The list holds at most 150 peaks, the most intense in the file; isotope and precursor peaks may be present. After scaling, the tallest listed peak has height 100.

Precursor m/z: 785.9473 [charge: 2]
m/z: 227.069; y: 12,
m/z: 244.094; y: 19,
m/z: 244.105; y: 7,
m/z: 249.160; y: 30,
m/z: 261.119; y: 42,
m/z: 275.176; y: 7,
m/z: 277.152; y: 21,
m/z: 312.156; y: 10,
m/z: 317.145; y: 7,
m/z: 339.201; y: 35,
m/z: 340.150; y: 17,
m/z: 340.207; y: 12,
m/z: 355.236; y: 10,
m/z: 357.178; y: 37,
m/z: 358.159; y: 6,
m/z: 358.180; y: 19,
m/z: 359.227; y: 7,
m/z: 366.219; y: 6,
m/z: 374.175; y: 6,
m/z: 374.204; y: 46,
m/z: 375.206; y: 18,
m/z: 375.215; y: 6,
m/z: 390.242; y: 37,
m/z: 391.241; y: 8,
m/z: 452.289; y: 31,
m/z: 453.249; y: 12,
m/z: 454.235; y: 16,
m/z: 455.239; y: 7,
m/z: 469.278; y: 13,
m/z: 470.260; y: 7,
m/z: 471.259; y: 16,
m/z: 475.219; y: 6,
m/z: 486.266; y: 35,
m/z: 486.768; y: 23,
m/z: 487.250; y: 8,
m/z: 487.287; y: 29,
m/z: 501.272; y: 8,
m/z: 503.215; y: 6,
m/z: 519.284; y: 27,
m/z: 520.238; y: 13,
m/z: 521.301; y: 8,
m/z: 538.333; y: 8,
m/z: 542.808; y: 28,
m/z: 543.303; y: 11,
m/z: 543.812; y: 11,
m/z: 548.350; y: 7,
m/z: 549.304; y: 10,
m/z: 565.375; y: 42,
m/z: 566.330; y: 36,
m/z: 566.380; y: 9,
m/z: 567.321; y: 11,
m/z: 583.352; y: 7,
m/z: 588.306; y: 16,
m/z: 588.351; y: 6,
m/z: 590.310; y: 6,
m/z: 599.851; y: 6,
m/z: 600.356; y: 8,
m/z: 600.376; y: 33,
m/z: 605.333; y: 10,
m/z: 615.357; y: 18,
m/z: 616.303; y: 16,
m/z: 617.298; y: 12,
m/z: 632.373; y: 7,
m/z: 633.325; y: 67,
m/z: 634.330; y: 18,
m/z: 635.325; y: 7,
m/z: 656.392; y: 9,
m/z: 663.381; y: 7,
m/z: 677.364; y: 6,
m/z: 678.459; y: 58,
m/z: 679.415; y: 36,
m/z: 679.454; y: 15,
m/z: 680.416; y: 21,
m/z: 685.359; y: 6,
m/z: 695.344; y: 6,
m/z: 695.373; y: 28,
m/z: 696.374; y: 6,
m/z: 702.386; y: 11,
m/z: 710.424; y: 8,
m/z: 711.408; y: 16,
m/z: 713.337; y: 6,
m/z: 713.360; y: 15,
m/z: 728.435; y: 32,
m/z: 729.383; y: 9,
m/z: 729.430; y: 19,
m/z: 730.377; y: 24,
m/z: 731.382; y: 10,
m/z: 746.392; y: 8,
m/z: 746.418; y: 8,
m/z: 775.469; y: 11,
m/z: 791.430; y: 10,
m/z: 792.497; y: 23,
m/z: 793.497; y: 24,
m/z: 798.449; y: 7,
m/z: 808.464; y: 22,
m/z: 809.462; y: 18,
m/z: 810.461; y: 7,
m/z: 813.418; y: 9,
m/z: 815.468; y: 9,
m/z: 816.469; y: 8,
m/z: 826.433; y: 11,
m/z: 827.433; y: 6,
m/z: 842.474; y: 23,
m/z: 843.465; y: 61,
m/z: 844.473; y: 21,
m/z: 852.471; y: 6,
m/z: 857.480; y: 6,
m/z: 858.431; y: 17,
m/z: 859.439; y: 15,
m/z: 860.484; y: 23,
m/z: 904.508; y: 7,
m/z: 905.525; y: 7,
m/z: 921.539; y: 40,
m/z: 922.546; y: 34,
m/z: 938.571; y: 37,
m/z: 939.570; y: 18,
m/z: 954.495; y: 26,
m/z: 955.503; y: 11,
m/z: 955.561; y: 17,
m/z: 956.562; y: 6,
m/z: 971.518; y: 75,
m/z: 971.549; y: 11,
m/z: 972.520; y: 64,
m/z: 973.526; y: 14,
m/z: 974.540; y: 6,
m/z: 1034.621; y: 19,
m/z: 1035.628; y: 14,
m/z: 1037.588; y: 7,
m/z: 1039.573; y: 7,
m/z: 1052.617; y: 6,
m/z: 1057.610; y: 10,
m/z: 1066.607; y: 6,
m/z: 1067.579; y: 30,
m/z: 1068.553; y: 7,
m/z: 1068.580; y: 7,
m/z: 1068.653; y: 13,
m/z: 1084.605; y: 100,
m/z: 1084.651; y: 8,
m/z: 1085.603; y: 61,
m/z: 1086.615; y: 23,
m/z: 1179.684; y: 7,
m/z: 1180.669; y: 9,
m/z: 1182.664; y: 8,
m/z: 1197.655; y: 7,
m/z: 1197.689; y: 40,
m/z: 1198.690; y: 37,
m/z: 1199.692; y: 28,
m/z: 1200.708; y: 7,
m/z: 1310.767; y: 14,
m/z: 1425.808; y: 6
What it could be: {"YLLENPLQLLINQ": "confident, 99%"}
Matched intensity: 61%
Cleavages seen: 10 of 12
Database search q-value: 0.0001
Neutral mass: 1569.880 Da
Marked peaks: y2-17 244.09, a2 249.16, y2 261.12, b2 277.15, int. PLQ 339.20, int. PLQ 13C 340.21, int. LQL 355.24, y3-17 357.18, y3-17 13C 358.18, y3 374.20, y3 13C 375.21, b3 390.24, int. PLQL 452.29, int. NPLQ 453.25, y4-18 469.28, y4-17 470.26, y4 487.29, b4-18 501.27, b4 519.28, int. PLQLL 565.38, int. PLQLL 13C 566.38, y5-17 583.35, y5 600.38, a5 605.33, b5-17 616.30, b5 633.33, b5 13C 634.33, int. PLQLLI 678.46, a6 702.39, y6-17 711.41, b6-17 713.36, y6 728.44, b6 730.38, b6 13C 731.38, a7 815.47, a7 13C 816.47, b7-17 826.43, b7-17 13C 827.43, b7 843.47, b7 13C 844.47, y8-17 921.54, y8-17 13C 922.55, y8 938.57, y8 13C 939.57, b8-17 954.50, b8-17 13C 955.50, b8 971.52, b8 13C 972.52, b8 13C2 973.53, y9 1052.62, b9-18 1066.61, b9-17 1067.58, b9-17 13C 1068.58, b9 1084.61, b9 13C 1085.60, b9 13C2 1086.62, b10-18 1179.68, b10-17 1180.67, b10 1197.69, b10 13C 1198.69, b10 13C2 1199.69, b11 1310.77

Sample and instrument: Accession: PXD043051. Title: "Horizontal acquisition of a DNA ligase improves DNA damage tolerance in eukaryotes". Species sampled: Adineta vaga. Experimental condition: material: whole animal soluble protein extract. Enzyme: trypsin. The spectra were recorded on timsTOF Pro.